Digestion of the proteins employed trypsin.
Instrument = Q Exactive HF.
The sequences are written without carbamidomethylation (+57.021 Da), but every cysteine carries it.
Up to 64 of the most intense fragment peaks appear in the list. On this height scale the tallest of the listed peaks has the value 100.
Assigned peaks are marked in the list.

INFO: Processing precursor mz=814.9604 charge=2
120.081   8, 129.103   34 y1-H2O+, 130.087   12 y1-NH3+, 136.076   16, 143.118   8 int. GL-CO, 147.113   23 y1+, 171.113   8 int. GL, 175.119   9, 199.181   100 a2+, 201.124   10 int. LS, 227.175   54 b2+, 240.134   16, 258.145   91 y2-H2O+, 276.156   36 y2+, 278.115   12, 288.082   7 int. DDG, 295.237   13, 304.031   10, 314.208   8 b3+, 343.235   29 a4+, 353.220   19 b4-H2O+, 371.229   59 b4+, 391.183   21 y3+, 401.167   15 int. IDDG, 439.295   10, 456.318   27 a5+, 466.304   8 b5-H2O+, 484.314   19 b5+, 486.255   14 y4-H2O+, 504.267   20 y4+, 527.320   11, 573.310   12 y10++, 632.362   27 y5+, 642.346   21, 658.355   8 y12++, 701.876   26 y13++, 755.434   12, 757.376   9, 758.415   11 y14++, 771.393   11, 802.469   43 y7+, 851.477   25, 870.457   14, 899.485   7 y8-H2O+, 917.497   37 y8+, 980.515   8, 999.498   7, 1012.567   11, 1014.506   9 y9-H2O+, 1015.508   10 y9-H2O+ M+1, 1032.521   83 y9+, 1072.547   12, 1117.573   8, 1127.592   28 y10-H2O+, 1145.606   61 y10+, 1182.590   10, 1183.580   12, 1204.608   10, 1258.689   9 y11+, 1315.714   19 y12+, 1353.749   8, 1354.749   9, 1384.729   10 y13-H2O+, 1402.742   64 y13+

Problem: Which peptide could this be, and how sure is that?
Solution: ILSGLIDDGLKIDEK (confidence 0.99)

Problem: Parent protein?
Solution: Methyl-accepting transducer domain-containing protein (HCBAA847_0440, A0AAI8MMK2), residues 76 to 90; the same sequence is also encoded elsewhere (other genes: 1).